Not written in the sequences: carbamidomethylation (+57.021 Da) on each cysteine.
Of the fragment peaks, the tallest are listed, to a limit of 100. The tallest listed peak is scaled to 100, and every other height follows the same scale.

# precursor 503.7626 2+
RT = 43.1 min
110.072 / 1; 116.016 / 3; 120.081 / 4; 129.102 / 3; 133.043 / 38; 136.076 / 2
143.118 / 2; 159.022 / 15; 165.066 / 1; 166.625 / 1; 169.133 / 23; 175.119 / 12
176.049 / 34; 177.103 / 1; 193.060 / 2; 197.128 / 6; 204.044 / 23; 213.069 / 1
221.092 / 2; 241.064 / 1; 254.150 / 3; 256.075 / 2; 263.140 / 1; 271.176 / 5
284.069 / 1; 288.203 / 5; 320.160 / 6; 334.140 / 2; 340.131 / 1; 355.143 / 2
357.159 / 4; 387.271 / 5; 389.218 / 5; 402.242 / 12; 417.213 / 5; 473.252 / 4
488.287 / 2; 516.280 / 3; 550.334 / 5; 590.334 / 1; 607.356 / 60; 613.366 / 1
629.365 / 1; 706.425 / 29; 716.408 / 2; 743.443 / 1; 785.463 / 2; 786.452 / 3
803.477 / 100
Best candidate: (carb)-CPVGYVLR
Confidence in the match: near certain
Mods: carbamylation on the N-terminus | Elemental formula: C44H71N13O12S | Calculated monoisotopic mass: 1005.5066 Da | Intensity explained: 86% | Species: Homo sapiens | Observed mass: 1005.511 Da
Labelled peaks: [(803.477, "y7"), (607.356, "y5"), (133.043, "imm C(cam)"), (176.049, "a1"), (706.425, "y6"), (169.133, "int PV-CO"), (204.044, "b1"), (402.242, "y7++"), (175.119, "y1"), (197.128, "int PV"), (320.160, "int VGY"), (387.271, "y3"), (271.176, "y2-NH3"), (288.203, "y2"), (550.334, "y4"), (417.213, "int PVGY"), (254.150, "int PVG"), (786.452, "y7-NH3"), (516.280, "int PVGYV"), (136.076, "imm Y"), (221.092, "int GY"), (629.365, "int PVGYVL"), (590.334, "y5-NH3"), (263.140, "int YV")]

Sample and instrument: Taxonomy: Homo sapiens. The sample: clinical group: histologically normal; time: adult; material: heart; extract: basic reversed-phase peptide fractionation; method: basic reversed-phase fractionation, LTQ Orbitrap Velos; fraction: 09. The enzyme used for digestion was trypsin. MS/MS fragmentation: HCD.